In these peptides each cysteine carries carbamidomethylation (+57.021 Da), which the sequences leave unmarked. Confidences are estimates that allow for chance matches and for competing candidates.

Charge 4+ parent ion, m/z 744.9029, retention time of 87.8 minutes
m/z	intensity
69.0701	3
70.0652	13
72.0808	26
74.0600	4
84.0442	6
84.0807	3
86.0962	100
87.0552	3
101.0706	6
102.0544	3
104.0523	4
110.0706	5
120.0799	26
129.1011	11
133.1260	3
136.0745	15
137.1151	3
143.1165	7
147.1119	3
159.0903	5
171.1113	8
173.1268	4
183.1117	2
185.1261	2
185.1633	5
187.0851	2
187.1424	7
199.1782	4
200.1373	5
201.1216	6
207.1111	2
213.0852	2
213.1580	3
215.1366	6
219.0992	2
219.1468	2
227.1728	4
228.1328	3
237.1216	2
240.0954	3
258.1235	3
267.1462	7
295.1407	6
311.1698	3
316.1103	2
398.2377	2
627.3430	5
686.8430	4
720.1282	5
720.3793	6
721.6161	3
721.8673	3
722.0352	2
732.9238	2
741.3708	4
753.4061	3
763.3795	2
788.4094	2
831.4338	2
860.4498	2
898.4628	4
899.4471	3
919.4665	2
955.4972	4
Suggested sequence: LGINSLQELKQNIAKGWQDVTATSAYK
Chance of being right: 90%
Other contenders: n/a
PTMs: none; Formula: C132H214N36O42; Calculated monoisotopic mass: 2975.5716 Da; Precursor error: +3.6 ppm; Share of listed intensity explained: 59%; Bond coverage: 7 of 26; Protein match: Tumor protein D52 (TPD52, P55327); Protein positions: 111-137; Protein's organism: Homo sapiens; Neutral mass: 2975.582 Da; Order taken from the database: L1-G2, L6-I13, A14-V20, T21-Y26
Explained peaks: 72.0808 [imm(V)], 74.0600 [y1^2+], 84.0442 [imm(E-H2O)], 84.0807 [imm(K-NH3)], 86.0962 [imm(L/I)], 87.0552 [imm(N)], 101.0706 [imm(Q)], 102.0544 [imm(E)], 129.1011 [y1-H2O], 136.0745 [imm(Y)], 143.1165 [a2], 147.1119 [y1], 159.0903 [imm(W)], 171.1113 [b2], 173.1268 [int. SL-CO], 183.1117 [int. SL-H2O], 185.1261 [int. IA], 200.1373 [int. AK], 201.1216 [int. SL], 228.1328 [int. IN], 398.2377 [b4], 741.3708 [y7], 753.4061 [b14-NH3^2+], 763.3795 [y14^2+], 831.4338 [y22^3+], 860.4498 [y23^3+], 898.4628 [y24^3+]

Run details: This sample is of Homo sapiens origin. The peptides come from proteins digested with trypsin. MS2 fragmentation method: HCD.